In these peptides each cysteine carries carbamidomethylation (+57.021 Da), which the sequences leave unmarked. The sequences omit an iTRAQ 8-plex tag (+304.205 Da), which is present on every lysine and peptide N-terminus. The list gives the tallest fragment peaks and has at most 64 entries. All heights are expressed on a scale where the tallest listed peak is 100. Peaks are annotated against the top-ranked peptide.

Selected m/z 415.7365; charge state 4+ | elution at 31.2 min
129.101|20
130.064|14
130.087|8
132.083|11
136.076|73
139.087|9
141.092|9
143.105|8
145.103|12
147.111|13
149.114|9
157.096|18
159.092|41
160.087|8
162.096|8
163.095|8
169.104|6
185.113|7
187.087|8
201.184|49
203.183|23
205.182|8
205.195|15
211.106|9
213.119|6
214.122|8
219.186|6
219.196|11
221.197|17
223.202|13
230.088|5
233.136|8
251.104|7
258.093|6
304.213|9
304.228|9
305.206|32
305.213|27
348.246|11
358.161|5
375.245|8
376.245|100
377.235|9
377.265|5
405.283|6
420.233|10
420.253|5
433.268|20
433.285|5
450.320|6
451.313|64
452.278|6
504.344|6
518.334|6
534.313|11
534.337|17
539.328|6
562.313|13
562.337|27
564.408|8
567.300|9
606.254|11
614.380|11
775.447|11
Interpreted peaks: 451.313: y1 +K, 614.380: y2 +Y, 376.245: b1 +A, 562.337: b2 +W, 775.447: b5 +VGG, 534.337: a2, 136.076: imm Y, 159.092: imm W, 305.213: cleaved tag
Match: AWVGGVGDYK
Certainty: 95%
Could also be: -
Molecular formula: C63[13C]14H118N18[15N]2O20; Precursor error: -4.4 ppm; Matched intensity: 39%; Cleavages seen: 5 of 9; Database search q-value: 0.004; Protein match: Branched-chain-amino-acid aminotransferase (BCAT2, A0ABI8AA92); Residues: 240-249; Protein's organism: Felis catus; Order not fixed by the main ion series: V3-G5, V6-D8

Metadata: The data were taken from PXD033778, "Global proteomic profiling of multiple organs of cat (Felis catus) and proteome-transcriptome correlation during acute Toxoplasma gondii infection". The origin of the sample is Felis catus. Recorded for this sample: time: 7 days post-infection. For digestion, trypsin was used. Which instrument? TripleTOF 5600.